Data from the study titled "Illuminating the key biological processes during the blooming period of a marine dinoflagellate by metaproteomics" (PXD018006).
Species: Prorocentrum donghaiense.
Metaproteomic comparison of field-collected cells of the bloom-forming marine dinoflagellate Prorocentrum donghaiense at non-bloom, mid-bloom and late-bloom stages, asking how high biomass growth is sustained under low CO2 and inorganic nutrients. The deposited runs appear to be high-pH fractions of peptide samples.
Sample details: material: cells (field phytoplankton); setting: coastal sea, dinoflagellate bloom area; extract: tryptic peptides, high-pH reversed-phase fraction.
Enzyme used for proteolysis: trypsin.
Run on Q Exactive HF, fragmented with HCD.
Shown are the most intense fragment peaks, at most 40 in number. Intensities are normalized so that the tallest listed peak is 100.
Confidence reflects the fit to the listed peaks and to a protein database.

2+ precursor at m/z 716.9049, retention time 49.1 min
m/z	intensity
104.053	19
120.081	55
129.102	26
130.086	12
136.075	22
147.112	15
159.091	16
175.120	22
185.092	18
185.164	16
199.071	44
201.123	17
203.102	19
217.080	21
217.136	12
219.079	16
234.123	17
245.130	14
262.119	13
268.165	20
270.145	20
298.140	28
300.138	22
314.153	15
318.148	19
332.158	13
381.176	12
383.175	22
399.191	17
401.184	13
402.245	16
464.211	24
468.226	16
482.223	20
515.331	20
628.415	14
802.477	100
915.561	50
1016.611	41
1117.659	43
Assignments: 175.12: y1 +R; 402.25: y3 +NL; 515.33: y4 +L; 628.42: y5 +I; 802.48: y7 +SS; 915.56: y8 +L; 1016.61: y9 +T; 1117.66: y10 +T; 217.08: b2 +ES; 199.07: b2-H2O; 298.14: b3-H2O; 399.19: b4-H2O; 185.09: int(TT-H2O); 201.12: int(VT); 203.10: int(TT)
Sequence: ESVTTLSSILNLR (99%)
Formula: C61H109N17O22 | Monoisotopic mass: 1431.7933 Da | Precursor mass error: +1.4 ppm | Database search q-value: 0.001 | Neutral mass: 1431.795 Da | Order not shown by the fragments: E1-S2, N11-L12